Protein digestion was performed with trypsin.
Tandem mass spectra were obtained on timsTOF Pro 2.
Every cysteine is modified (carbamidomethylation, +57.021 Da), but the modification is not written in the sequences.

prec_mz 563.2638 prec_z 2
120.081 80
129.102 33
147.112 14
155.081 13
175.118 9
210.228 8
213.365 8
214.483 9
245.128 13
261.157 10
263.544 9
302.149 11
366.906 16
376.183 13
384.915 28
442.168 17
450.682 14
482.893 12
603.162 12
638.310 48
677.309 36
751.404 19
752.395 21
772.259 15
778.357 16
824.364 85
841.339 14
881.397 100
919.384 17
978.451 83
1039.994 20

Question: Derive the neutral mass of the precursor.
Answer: Computed: 1124.513 Da. Method: (m/z − 1.00728) × 2.

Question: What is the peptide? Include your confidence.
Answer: FPGFSVDNDK, probability 99%

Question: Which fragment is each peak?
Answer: y8 at 881.397; y9 at 978.451; imm(F) at 120.081; y6 at 677.309; y1-H2O at 129.102; y1 at 147.112; int PG at 155.081; b2 at 245.128; y3 at 376.183; b3 at 302.149